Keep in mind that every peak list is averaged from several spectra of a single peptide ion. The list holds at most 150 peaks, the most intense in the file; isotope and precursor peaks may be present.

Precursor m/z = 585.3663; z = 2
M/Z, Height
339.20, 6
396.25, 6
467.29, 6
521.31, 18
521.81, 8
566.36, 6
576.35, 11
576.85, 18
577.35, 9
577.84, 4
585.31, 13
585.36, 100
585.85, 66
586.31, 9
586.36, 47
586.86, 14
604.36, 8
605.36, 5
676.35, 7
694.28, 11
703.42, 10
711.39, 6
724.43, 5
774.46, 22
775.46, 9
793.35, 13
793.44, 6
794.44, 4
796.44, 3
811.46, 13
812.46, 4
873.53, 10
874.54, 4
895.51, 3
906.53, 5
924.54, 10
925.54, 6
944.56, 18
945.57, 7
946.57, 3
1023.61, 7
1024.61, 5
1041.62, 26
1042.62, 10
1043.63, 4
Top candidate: KPAVAVSASLVK, confident
Mods: none
Elemental formula: C53H96N14O15
Monoisotopic mass: 1168.7180 Da
Residues the ladder does not order: S7-A8
Fragment ions: 339.20 -> int. PAVA | 396.25 -> b4 | 467.29 -> b5 | 521.31 -> y11²⁺ | 521.81 -> y11²⁺ 13C | 566.36 -> b6 | 576.35 -> precursor-H2O²⁺ | 576.85 -> precursor-NH3²⁺ | 577.35 -> precursor-NH3²⁺ 13C | 577.84 -> precursor-NH3²⁺ 13C2 | 585.36 -> precursor²⁺ | 585.85 -> precursor²⁺ 13C | 586.36 -> precursor²⁺ 13C2 | 586.86 -> precursor²⁺ 13C3 | 604.36 -> y6 | 605.36 -> y6 13C | 703.42 -> y7 | 724.43 -> b8 | 774.46 -> y8 | 775.46 -> y8 13C | 793.44 -> b9-H2O | 794.44 -> b9-NH3 | 811.46 -> b9 | 812.46 -> b9 13C | 873.53 -> y9 | 874.54 -> y9 13C | 906.53 -> b10-H2O | 924.54 -> b10 | 925.54 -> b10 13C | 944.56 -> y10 | 945.57 -> y10 13C | 946.57 -> y10 13C2 | 1023.61 -> b11 | 1024.61 -> b11 13C | 1041.62 -> y11 | 1042.62 -> y11 13C | 1043.63 -> y11 13C2

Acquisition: Sample origin: Zea mays. The technique used to fragment the peptides was CID.